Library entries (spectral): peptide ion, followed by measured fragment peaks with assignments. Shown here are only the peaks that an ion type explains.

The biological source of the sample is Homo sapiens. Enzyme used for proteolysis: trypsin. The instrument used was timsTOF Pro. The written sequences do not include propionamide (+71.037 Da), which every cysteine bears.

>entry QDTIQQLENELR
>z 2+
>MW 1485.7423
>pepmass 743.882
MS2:
[288.2058,110] [y2]
[327.1310,324] [b3-H2O]
[345.1412,277] [b3]
[417.2491,181] [y3]
[440.2189,178] [b4-H2O]
[441.2043,148] [b4-NH3]
[458.2223,103] [b4]
[531.2913,329] [y4]
[568.2730,134] [b5-H2O]
[569.2526,131] [b5-NH3]
[660.3285,610] [y5]
[697.3103,107] [b6-NH3]
[734.8729,725] [p-H2O++]
[773.4144,849] [y6]
[810.4037,176] [b7-NH3]
[884.4412,105] [y7-NH3]
[901.4747,938] [y7]
[1012.5059,354] [y8-NH3]
[1029.5327,1000] [y8]
[1142.6138,171] [y9]
[1243.6526,189] [y10]
Probability correct: 0.99

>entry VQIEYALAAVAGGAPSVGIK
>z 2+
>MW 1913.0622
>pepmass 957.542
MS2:
[228.1379,70] [b2]
[317.2205,126] [y3]
[341.2218,79] [b3]
[371.1937,78] [internal QIE]
[470.2639,131] [b4]
[600.3749,500] [y6]
[633.3251,78] [b5]
[671.4189,114] [y7]
[704.3624,437] [b6]
[728.4297,365] [y8]
[785.4519,1000] [y9]
[817.4465,173] [b7]
[856.4884,976] [y10]
[860.4924,73] [a8]
[888.4860,271] [b8]
[942.4962,73] [b9-NH3]
[955.5570,741] [y11]
[959.5177,449] [b9]
[1026.5903,486] [y12]
[1058.5880,234] [b10]
[1097.6282,424] [y13]
[1129.6150,69] [b11]
[1210.7072,162] [y14]
[1281.7480,163] [y15]
[1314.6981,101] [b14]
Probability correct: 0.99

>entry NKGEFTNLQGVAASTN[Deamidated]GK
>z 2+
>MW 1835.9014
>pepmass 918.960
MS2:
[429.2094,209] [b4]
[507.2424,425] [y5]
[508.2548,193] [b9-NH3++]
[576.2831,226] [b5]
[578.2794,659] [y6]
[649.3170,745] [y7]
[748.3894,256] [y8]
[805.4089,658] [y9]
[904.4537,437] [b8]
[910.4496,1000] [p-NH3++]
[933.4603,269] [y10]
[1160.6008,170] [y12]
[1188.6078,150] [b11]
Probability correct: 0.90